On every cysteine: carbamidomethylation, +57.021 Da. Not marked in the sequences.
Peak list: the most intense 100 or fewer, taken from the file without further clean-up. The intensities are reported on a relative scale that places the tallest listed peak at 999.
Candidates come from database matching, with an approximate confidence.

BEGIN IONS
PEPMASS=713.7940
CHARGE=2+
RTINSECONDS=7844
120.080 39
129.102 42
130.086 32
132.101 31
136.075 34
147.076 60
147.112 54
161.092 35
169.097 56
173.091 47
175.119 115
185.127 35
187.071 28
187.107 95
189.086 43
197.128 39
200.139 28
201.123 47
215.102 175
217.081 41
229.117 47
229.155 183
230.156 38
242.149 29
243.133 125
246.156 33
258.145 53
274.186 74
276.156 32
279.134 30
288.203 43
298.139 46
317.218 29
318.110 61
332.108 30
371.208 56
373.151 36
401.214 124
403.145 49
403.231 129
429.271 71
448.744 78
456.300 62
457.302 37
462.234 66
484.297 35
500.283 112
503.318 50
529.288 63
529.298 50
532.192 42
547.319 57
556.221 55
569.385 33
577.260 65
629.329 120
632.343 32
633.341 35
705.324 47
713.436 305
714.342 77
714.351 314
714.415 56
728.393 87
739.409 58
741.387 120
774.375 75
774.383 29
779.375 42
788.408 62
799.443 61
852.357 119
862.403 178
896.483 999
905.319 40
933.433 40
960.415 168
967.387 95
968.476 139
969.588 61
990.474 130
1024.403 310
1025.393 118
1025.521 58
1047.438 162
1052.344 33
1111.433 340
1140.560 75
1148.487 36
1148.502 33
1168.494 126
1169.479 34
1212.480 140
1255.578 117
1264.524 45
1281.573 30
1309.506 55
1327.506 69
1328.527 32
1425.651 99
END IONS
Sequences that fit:
* VDTSGDM(+15.99)QDWEK (99%)
Calculated monoisotopic mass: 1425.5718 Da; Matched intensity: 24%; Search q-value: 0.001; Order taken from the database: none
Peak labels: [(147.112, "y1"), (276.156, "y2"), (462.234, "y3"), (577.260, "y4"), (705.324, "y5"), (852.357, "y6"), (967.387, "y7"), (1024.403, "y8"), (1111.433, "y9"), (556.221, "y9^2+"), (1212.480, "y10"), (1327.506, "y11"), (215.102, "b2"), (129.102, "y1-H2O"), (130.086, "y1-NH3"), (258.145, "y2-H2O"), (1047.438, "y9-CH4SO"), (1148.487, "y10-CH4SO"), (1309.506, "y11-H2O"), (298.139, "b3-H2O"), (187.107, "a2")]

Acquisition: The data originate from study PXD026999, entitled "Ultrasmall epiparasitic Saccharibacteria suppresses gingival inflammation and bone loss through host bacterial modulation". This sample is of Schaalia odontolytica origin. The study asks how association with the ultrasmall epibiont Saccharibacteria (TM7) changes its host bacterium Schaalia odontolytica XH001 and its ability to induce periodontal inflammation. Cell wall proteomes of XH001 cultures with and without the TM7 epibiont (5 biological replicates each) were compared by nanoLC-MS/MS. Experimental condition: material: cell wall; medium: brain heart infusion (BHI) broth; time: 24 h growth; extract: mutanolysin-released cell wall proteins. The proteins had been digested by trypsin. MS/MS acquired on Orbitrap Fusion.